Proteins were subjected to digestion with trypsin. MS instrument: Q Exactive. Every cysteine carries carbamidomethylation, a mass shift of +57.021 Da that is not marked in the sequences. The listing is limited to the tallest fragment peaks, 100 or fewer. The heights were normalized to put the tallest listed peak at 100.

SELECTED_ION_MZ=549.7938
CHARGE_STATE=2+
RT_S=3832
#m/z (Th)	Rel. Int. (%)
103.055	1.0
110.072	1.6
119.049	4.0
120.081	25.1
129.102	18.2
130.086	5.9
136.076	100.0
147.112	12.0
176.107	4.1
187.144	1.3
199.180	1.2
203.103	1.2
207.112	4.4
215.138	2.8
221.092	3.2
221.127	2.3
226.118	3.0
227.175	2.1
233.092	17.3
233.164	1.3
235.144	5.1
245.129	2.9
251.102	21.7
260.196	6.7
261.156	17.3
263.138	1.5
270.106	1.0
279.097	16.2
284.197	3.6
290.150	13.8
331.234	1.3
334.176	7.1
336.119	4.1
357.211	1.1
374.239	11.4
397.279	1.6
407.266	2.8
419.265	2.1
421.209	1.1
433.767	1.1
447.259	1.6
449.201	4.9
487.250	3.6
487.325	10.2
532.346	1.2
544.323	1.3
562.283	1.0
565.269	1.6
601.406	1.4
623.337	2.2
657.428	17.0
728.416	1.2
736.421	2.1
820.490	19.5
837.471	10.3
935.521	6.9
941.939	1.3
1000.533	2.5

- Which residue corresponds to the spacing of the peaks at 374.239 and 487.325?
  The residue mass of leucine or isoleucine (L/I) is 113.084, which matches the gap of 113.086.

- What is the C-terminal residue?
  Lysine (K)

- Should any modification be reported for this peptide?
  Negative.

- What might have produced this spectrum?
  YDYGLILNK
Confidence: 99%

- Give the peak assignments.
  129.10 = y1-H2O, 130.09 = y1-NH3, 136.08 = immonium Y, 147.11 = y1, 199.18 = int. LI-CO, 221.09 = int. YG, 227.18 = int. LI, 251.10 = a2, 261.16 = y2, 279.10 = b2, 284.20 = int. GLI, 334.18 = int. YGL, 336.12 = int. DYG, 357.21 = y3-NH3, 374.24 = y3, 397.28 = int. GLIL, 447.26 = int. YGLI, 449.20 = int. DYGL, 487.33 = y4, 657.43 = y6, 820.49 = y7, 935.52 = y8

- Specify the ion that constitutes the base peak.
  m/z 136.076 is assigned as immonium Y, that is, the immonium ion of tyrosine.

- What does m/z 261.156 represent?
  The m/z 261.156 peak is y2, meaning the last 2 residues (NK), charge 1+.

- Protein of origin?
  GH11711p (CG17093, Q9VKT1), residues 982 to 990 (other genes whose proteins hold it: 1).